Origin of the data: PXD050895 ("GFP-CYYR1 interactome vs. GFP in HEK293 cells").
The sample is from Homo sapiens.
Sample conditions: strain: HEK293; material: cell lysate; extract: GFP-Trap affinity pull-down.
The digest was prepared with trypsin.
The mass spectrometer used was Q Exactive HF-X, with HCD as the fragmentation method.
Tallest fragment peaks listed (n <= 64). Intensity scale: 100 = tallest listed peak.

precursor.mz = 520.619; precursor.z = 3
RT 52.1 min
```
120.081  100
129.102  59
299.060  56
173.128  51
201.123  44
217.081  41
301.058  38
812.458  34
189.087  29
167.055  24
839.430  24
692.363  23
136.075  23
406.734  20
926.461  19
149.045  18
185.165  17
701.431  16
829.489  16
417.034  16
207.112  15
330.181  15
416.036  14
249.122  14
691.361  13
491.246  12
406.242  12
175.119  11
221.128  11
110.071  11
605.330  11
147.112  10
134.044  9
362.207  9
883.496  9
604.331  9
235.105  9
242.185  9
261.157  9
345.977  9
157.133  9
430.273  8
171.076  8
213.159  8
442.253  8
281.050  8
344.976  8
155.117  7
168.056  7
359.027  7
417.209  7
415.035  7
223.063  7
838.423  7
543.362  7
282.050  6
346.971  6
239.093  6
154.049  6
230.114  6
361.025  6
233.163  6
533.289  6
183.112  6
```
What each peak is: y1 (147.11) | y7 (812.46) | y7++ (406.73) | y8 (883.50) | y8++ (442.25) | b2 (217.08) | y1-H2O (129.10) | a2 (189.09) | internal-TFL (362.21) | F immonium (120.08)
Peptide: SEVTFLAPVTRPDK - probable
Modified residues: none
Formula: C70H114N18O22
Monoisotopic mass: 1558.8355 Da
Cleavages seen: 4 of 13
Protein match: Oxaloacetate tautomerase FAHD2A, mitochondrial (FAHD2A, Q96GK7)
Protein positions: 94-107
Species: Homo sapiens
Measured neutral mass: 1558.835 Da
Residues the ladder does not order: S1-E2, V3-L6, P8-D13
Apparently also in the isolation window: VLQSALAAIR [z=2] - y1 (175.12) | b2 (213.16) | y4 (430.27) | y5 (543.36) | y7 (701.43) | y8 (829.49)